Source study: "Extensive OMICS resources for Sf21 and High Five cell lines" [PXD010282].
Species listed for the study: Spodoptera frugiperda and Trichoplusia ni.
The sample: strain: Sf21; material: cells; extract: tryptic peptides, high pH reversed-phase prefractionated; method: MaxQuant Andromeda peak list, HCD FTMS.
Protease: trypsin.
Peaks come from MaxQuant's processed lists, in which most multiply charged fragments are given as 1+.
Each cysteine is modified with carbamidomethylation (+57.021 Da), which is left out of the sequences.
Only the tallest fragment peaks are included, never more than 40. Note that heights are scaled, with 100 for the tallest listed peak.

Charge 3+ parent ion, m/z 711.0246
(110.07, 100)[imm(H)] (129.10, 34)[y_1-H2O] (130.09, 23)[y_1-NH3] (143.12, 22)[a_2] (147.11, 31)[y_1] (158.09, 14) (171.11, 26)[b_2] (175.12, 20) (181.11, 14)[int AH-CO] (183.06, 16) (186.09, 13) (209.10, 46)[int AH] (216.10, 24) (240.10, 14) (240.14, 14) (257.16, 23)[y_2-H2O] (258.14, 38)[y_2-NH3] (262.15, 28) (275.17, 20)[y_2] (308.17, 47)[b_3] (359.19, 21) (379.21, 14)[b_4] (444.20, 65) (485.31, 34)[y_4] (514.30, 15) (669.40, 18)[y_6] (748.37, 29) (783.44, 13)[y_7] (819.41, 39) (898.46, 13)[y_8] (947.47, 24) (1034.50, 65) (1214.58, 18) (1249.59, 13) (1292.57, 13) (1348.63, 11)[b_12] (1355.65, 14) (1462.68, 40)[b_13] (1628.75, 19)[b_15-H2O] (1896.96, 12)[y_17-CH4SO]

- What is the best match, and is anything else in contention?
  #1 VAHAM[+15.9949]LLDQTHDNPSPLQK	0.99

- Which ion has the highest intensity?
  The signal at m/z 110.07 corresponds to imm(H), namely the immonium ion of histidine.